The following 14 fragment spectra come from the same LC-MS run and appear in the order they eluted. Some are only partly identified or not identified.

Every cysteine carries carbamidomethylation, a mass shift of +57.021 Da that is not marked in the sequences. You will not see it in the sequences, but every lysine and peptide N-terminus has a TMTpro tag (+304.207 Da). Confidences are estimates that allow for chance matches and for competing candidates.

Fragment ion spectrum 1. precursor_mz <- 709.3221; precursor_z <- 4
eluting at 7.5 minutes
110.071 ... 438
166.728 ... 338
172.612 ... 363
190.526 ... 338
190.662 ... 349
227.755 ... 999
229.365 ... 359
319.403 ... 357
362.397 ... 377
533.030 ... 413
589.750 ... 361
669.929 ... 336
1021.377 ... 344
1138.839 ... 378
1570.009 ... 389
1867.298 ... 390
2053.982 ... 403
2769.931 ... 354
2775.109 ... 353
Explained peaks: no assignments
Ranking: unidentified

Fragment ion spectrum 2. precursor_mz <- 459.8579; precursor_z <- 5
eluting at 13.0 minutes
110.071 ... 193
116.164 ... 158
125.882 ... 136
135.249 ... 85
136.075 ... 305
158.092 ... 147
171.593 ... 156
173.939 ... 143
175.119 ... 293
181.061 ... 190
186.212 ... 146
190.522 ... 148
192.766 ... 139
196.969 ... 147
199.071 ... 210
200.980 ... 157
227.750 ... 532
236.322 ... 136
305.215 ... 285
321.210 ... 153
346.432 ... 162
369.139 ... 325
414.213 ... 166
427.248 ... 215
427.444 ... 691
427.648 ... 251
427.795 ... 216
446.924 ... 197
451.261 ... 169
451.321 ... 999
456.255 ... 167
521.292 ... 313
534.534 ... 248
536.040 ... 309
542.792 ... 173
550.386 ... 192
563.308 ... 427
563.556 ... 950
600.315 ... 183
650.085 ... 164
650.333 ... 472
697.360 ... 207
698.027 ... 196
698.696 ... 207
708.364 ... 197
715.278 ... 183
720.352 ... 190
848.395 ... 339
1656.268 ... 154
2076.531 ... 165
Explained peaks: no assignments
Ranking: no peptide assigned

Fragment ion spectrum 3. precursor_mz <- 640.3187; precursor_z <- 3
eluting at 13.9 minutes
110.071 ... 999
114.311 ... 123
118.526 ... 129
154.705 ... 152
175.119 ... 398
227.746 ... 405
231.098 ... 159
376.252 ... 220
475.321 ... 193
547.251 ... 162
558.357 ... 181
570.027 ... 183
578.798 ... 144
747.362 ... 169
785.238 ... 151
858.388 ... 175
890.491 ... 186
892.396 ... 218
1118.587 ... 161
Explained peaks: no assignments
Ranking: none found

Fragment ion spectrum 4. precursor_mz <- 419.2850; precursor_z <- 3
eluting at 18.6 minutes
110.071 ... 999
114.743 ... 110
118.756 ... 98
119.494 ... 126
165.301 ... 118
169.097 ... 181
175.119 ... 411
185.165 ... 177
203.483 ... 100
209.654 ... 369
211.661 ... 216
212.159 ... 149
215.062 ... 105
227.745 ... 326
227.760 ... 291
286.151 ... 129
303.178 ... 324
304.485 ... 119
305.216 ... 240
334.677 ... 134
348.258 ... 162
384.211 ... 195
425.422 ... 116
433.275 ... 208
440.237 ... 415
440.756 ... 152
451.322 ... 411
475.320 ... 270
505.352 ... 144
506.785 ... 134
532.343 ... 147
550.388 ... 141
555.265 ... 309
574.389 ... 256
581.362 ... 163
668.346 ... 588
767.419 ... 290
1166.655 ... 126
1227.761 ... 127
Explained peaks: no assignments
Ranking: no reliable match

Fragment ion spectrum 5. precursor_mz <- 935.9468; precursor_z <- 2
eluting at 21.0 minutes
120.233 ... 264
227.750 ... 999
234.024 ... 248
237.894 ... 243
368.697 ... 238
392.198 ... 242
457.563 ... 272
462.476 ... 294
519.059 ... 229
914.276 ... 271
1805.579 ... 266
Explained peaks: no assignments
Ranking: not identified

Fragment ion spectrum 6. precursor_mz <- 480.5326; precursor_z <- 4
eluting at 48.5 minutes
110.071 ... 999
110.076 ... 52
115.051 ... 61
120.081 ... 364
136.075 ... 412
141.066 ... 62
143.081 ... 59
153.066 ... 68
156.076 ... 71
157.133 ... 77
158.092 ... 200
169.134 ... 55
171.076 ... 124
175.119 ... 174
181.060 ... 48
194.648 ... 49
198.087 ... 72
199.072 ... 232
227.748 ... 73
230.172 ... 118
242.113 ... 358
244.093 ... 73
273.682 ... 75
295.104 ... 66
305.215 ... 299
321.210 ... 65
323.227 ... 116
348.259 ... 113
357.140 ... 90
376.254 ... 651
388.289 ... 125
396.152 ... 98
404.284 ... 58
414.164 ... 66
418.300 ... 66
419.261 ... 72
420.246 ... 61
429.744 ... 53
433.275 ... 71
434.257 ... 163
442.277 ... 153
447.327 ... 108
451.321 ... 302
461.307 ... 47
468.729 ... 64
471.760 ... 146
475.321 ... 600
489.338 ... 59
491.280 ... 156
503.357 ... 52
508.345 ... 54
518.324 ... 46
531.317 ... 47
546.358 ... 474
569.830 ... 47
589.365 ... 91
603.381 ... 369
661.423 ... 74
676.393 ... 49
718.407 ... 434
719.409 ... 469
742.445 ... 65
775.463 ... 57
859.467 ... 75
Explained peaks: no assignments
Ranking: no reliable match

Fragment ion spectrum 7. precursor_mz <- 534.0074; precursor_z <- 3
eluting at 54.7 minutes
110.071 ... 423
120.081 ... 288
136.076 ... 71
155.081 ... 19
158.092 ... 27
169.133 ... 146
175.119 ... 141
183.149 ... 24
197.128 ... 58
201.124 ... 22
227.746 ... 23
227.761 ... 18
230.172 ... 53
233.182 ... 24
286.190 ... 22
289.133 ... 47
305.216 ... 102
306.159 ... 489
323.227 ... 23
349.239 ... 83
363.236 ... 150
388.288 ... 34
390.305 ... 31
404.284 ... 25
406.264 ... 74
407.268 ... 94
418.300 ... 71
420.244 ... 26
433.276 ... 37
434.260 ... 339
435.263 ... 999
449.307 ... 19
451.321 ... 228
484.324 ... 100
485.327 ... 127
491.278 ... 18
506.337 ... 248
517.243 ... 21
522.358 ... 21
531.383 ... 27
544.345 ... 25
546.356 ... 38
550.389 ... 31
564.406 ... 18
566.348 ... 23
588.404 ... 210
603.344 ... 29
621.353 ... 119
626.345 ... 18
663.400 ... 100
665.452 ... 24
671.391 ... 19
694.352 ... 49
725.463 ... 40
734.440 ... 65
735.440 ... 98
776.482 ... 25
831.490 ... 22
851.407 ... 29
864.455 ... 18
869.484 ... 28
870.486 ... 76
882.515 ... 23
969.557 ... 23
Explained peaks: no assignments
Ranking: unassigned

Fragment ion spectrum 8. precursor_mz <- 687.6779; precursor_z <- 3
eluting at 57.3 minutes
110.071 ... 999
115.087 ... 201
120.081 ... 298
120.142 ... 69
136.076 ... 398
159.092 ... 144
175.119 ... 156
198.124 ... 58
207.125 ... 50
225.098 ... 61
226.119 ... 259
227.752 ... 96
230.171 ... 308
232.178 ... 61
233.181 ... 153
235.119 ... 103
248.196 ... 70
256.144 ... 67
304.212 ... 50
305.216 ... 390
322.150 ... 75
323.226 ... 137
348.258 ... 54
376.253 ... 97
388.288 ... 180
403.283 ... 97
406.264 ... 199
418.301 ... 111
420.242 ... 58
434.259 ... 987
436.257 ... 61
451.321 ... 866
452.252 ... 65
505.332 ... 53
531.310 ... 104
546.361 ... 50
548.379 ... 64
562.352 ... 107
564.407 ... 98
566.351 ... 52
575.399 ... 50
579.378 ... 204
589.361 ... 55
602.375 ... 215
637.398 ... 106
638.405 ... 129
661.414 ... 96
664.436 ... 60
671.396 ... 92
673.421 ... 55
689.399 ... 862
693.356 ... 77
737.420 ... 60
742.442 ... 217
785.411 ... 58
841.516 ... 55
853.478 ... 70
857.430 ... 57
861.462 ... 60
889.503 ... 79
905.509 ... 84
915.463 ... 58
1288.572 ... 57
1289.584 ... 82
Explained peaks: no assignments
Ranking: unassigned

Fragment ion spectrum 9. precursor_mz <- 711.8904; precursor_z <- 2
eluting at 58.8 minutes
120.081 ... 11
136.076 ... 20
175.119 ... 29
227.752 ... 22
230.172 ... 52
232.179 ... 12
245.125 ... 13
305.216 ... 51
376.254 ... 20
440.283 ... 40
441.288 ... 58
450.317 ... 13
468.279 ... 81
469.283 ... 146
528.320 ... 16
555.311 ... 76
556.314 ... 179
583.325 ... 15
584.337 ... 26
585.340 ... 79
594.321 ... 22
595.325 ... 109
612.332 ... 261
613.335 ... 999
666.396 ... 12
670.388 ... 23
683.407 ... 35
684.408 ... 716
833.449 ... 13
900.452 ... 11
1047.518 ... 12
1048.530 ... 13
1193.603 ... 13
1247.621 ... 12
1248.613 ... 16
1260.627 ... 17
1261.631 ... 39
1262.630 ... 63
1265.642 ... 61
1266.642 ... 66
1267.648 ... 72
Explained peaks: 175.119 [y1 +R]; 900.452 [y8]; 1047.518 [y9 +F]; 376.254 [b1 +A]; 670.388 [b3 +FF]; 833.449 [b4 +Y]; 1048.530 [b7 +ASG]; 245.125 [y2-17]; 120.081 [imm(F)]; 136.076 [imm(Y)]; 305.216 [intact tag]
Ranking:
- AFFYASGLSR: good
Mods: only the fixed ones
Calculated monoisotopic mass: 1421.7628 Da
Precursor mass error: +2.4 ppm
Protein: Zinc finger protein 850 (ZNF850, A8MQ14)
Protein's organism: Homo sapiens

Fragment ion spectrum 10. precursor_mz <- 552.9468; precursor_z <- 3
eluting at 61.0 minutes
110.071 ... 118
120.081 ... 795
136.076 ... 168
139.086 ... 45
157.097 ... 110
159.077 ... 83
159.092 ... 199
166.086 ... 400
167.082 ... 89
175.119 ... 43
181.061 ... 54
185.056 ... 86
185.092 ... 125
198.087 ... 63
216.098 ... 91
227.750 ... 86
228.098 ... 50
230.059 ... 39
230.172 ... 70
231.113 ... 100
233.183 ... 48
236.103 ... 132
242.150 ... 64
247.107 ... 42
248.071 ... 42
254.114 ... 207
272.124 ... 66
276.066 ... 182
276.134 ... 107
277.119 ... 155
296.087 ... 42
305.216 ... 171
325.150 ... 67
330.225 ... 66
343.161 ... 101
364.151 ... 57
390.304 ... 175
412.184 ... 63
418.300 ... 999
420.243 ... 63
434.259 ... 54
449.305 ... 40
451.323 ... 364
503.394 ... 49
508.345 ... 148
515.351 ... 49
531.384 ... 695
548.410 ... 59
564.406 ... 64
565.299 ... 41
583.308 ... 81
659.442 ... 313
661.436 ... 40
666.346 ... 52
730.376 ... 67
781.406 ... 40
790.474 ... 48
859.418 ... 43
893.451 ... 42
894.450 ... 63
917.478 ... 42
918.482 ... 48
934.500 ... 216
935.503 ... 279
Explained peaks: 166.086 [y1 +F]; 418.300 [b1 +L]; 531.384 [b2 +L]; 659.442 [b3 +Q]; 934.500 [b5 +CD]; 276.134 [y2-18]; 277.119 [y2-17]; 364.151 [y3-17]; 917.478 [b5-17]; 390.304 [a1]; 157.097 [int(PS-28)]; 159.077 [int(SA)]; 167.082 [int(PS-18)]; 185.092 [int(PS)]; 198.087 [int(SQ-18)]; 216.098 [int(SQ)]; 242.150 [int(LQ)]; 248.071 [int(CD-28)]; 254.114 [int(PSS-18)]; 272.124 [int(PSS)]; 276.066 [int(CD)]; 343.161 [int(PSSA)]; 120.081 [imm(F)]; 305.216 [intact tag]; 918.482 [b5-17 13C]
Ranking:
- LLQCDPSSASQF: fair

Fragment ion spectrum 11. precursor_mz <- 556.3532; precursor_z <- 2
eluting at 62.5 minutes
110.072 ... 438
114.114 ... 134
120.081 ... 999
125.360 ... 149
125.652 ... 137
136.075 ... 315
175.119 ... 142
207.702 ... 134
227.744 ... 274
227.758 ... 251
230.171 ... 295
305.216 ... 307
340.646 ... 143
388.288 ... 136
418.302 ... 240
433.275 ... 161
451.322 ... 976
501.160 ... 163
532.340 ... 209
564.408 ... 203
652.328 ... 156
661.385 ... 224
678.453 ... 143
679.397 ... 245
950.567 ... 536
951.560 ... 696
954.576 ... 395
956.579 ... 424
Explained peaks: no assignments
Ranking: unassigned

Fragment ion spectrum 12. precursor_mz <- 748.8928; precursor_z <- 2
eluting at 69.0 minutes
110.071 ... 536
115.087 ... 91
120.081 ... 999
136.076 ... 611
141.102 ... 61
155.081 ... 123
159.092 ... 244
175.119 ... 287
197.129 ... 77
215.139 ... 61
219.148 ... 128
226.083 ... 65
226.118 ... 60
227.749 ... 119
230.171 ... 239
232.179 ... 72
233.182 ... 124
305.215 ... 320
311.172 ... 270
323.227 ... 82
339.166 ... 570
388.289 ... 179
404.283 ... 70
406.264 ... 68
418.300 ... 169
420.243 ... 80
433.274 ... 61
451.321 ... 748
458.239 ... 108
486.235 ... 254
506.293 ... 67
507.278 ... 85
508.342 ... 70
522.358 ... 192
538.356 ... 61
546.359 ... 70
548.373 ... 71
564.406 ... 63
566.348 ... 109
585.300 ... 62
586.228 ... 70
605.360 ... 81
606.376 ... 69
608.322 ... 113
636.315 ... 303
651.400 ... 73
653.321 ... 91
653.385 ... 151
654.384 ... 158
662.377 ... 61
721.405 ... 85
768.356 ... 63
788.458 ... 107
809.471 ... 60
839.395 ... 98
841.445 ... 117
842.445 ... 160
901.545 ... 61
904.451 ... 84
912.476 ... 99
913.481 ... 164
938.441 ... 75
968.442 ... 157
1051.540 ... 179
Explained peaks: no assignments
Ranking: no confident match

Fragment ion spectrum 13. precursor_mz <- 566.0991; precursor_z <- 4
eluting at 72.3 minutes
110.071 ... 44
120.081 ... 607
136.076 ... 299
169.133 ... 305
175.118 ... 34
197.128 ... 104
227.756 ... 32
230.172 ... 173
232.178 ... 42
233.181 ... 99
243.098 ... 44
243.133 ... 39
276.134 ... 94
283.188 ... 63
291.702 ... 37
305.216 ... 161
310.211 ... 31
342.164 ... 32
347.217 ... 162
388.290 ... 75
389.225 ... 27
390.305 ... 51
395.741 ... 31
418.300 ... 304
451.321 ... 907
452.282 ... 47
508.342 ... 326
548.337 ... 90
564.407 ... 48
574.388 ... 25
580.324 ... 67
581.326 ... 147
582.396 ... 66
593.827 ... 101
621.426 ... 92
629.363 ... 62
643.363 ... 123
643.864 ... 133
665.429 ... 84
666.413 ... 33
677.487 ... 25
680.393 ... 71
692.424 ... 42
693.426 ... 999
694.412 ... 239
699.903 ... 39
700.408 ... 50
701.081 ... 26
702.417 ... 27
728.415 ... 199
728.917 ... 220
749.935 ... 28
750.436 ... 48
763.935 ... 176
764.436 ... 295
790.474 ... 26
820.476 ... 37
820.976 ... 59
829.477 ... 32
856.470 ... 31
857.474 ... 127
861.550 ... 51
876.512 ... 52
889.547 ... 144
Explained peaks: no assignments
Ranking: unidentified

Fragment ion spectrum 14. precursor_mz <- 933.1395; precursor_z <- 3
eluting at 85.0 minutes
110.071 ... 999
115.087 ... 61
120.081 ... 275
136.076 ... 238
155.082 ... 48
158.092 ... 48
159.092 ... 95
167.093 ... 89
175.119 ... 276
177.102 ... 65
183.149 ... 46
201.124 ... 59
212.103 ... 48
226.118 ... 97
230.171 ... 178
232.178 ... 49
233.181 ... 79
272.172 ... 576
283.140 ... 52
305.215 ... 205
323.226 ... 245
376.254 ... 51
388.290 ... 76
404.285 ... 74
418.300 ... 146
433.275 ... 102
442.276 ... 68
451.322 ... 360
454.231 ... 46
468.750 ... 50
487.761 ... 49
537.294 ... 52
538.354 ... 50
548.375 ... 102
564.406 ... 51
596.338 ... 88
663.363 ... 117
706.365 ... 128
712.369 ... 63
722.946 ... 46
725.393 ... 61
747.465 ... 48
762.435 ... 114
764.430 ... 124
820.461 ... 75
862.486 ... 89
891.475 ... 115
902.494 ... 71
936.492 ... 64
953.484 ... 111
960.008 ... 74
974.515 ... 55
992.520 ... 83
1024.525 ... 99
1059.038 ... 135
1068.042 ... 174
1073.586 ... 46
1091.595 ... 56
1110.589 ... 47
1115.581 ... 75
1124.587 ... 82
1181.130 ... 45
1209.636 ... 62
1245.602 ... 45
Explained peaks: 175.119 [y1 +R]; 272.172 [y2 +P]; 725.393 [y6]; 953.484 [y8 +PM]; 433.275 [b1 +Q]; 663.363 [b3 +TE]; 762.435 [b4 +V]; 891.475 [b5 +E]; 992.520 [b6 +T]; 1091.595 [b7 +V]; 158.092 [y1-17]; 974.515 [b6-18]; 1073.586 [b7-18]; 454.231 [int(PQLD)]; 120.081 [imm(F)]; 305.215 [intact tag]
Ranking:
- QTEVETVM[Oxidation]SEVSGFPMPQLDPR: fair
- QTEVETVMSEVSGFPM[Oxidation]PQLDPR: speculative
Localization is not certain.

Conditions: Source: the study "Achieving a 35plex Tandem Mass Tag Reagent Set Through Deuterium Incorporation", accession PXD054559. Sample origin: Homo sapiens. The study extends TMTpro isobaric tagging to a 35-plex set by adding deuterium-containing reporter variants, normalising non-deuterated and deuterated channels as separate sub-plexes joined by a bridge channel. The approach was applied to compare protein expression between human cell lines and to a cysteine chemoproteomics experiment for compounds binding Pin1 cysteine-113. Enzyme used for proteolysis: trypsin. Fragmentation was carried out by HCD.